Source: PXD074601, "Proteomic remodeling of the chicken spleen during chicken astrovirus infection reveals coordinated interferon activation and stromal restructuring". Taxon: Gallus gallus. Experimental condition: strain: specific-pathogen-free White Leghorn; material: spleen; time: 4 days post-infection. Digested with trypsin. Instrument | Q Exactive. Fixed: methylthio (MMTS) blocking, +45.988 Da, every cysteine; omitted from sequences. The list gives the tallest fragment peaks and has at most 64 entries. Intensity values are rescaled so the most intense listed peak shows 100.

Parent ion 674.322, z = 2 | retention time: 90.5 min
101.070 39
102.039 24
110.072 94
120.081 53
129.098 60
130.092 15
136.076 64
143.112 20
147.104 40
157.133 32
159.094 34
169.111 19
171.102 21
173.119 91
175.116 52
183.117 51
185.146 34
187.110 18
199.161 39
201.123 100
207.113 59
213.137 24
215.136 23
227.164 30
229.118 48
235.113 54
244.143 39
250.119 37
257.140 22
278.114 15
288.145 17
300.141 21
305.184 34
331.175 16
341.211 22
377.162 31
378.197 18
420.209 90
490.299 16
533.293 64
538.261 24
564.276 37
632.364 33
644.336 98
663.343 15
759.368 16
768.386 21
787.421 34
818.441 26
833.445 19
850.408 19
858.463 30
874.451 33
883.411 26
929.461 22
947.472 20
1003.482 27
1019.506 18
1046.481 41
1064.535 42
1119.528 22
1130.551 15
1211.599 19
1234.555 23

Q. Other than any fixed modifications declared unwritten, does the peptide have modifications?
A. Yes, modified as follows: deamidation on N9.

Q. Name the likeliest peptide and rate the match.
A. LDGDEWVLN(deam)GTK
Estimated probability: 0.99

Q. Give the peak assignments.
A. 159.094 (imm. W), 201.123 (a2), 229.118 (b2), 305.184 (y3), 420.209 (y4), 533.293 (y5), 632.364 (y6), 818.441 (y7), 929.461 (y8-H2O), 947.472 (y8), 1119.528 (y10), 1234.555 (y11)

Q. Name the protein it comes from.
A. Short-chain specific acyl-CoA dehydrogenase, mitochondrial (ACADS, Q5ZL56), residues 176 to 187.